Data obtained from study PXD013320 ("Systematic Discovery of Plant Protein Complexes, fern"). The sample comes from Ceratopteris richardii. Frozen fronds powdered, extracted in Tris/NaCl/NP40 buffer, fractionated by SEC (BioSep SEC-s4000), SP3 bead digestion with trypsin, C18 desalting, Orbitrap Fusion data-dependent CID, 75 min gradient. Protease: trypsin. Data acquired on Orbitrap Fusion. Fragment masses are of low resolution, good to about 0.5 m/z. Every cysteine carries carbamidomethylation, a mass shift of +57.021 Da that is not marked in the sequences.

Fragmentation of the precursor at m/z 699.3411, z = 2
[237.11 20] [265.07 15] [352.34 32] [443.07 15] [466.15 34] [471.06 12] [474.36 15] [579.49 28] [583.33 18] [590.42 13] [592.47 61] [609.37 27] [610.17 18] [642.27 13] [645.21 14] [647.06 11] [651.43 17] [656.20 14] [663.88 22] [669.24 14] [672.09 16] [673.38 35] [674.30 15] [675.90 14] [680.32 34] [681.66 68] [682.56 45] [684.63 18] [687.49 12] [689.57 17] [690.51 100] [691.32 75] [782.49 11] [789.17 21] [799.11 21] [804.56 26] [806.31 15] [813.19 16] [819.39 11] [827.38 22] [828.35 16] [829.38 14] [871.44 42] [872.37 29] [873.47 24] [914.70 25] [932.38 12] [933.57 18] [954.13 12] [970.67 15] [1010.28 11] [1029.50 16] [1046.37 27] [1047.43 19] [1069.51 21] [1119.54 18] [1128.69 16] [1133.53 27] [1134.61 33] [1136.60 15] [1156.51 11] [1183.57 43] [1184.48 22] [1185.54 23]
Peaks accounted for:
a2	237.11
b2	265.07
y3	352.34
y4	466.15
y5	579.49
p-H2O²⁺	690.51
b6	819.39
y7	871.44
y7 13C	872.37
b7	932.38
y8	970.67
b8-NH3	1029.50
b8	1046.37
b8 13C	1047.43
y9	1133.53
Proposed peptides:
* TYYVYELNVPH (prob. 99%)
Modified residues: none
Calculated mass: 1396.6663 Da
Share of listed intensity explained: 28%
Source protein: PsbP C-terminal domain-containing protein (KP509_35G021700, A0A8T2QFQ6)
Protein positions: 251-261
Observed mass: 1396.668 Da